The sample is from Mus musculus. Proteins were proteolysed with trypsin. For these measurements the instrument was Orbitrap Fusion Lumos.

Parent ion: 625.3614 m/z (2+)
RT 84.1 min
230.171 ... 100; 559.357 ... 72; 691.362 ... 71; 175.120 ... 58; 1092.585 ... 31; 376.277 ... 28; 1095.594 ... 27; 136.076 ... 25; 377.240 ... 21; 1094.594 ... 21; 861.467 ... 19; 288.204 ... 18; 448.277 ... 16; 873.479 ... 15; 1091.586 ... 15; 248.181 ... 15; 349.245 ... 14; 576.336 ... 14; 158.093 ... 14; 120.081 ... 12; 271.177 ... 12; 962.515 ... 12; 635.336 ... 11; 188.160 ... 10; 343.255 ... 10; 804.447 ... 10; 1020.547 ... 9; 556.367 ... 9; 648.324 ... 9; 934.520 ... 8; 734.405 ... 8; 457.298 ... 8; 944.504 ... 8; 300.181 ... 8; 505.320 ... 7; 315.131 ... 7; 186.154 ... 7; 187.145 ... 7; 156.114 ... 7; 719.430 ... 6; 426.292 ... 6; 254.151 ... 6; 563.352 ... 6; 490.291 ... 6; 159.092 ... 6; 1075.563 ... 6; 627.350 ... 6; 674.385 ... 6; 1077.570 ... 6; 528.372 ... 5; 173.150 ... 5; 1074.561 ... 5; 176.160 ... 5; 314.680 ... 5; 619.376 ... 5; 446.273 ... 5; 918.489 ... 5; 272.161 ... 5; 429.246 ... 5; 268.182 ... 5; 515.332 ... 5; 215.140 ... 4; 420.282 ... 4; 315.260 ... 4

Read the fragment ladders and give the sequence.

Precursor neutral mass is 1248.708 Da (m/z 625.3614, charge state 2+).

Starting from water plus a proton (19.018), the y series reads from the C-terminus:
y1 175.120: +156.102 = R
y2 288.204: +113.084 = L/I
y4 446.273: +158.069 = maybe A + S, or G + T; order not shown
y5 559.357: +113.084 = L/I
y6 674.385: +115.028 = D
y8 873.479: +199.094 = maybe A + Q; order not shown
Subtract the last y ion from the whole peptide (MH+): 376.24 = F with the terminal +229.16

b-ion ladder, read starting at the N-terminus, from a single proton (1.007):
b1 377.240: +376.233 = F with the terminal +229.16
b2 448.277: +71.037 = A
b3 576.336: +128.059 = Q
b4 691.362: +115.026 = D
b5 804.447: +113.085 = L/I
b6 861.467: +57.020 = G
b7 962.515: +101.048 = T
Step from the final b ion to the whole peptide (MH+ - H2O): 269.19 = maybe L/I + R; order not shown

matched_peptide = [+229.1629]-FAQDLGTLR; calculated_mass = 1248.703 Da. These steps cannot tell L from I.

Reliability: 0.99
Fragment ions:
120.081 imm(F)
158.093 y1-NH3
175.120 y1
187.145 int(TL-CO)
215.140 int(TL)
230.171 intact tag
254.151 int(LGT-H2O)
271.177 y2-NH3
272.161 int(LGT)
288.204 y2
315.131 int(AQD)
349.245 a1
377.240 b1
420.282 a2
429.246 y4-NH3
446.273 y4
448.277 b2
559.357 y5
576.336 b3
674.385 y6
691.362 b4
804.447 b5
861.467 b6
873.479 y8
934.520 a7
944.504 b7-H2O
962.515 b7